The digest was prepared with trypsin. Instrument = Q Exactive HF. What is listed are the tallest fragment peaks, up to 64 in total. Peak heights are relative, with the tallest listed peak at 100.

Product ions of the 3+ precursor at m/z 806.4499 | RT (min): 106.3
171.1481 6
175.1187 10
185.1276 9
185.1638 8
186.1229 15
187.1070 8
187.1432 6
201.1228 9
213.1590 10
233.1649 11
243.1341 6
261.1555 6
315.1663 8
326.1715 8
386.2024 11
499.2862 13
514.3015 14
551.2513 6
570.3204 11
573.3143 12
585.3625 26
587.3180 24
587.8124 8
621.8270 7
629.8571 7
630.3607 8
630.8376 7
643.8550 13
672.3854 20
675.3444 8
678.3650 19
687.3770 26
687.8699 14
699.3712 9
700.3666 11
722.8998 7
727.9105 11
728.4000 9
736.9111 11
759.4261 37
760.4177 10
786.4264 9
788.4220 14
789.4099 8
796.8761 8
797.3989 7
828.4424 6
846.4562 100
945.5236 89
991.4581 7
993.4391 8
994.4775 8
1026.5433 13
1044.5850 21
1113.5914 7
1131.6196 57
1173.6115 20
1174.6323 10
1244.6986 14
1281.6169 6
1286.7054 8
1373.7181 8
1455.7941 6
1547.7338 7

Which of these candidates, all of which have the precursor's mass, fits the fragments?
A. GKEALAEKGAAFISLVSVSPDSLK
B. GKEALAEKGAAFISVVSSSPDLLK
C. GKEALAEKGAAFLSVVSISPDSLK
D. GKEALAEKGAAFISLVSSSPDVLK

Answer: B, GKEALAEKGAAFISVVSSSPDLLK.

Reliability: confident
Fragment annotation: y(3) 2+ 187.14 | y(5) 585.36 | y(6) 672.39 | y(7) 759.43 | y(8) 846.46 | y(9) 945.52 | y(10) 1044.59 | y(11) 1131.62 | y(12) 1244.70 | b(2) 186.12 | b(3) 315.17 | b(4) 386.20 | b(5) 499.29 | b(6) 570.32 | b(7) 699.37 | b(11) 1026.54 | b(12) 1173.61 | b(12) 2+ 587.32 | b(13) 1286.71 | b(13) 2+ 643.86 | b(14) 1373.72 | b(14) 2+ 687.38 | b(15) 2+ 736.91 | y(8)-H2O 828.44 | y(13)-NH3 2+ 687.87 | y(14)-H2O 2+ 722.90 | b(14)-H2O 2+ 678.37 | b(15)-NH3 1455.79 | b(15)-H2O 2+ 727.91 | b(15)-NH3 2+ 728.40 | internal AL 185.13 | internal SV 187.11 | internal IS 201.12 | internal PDL 326.17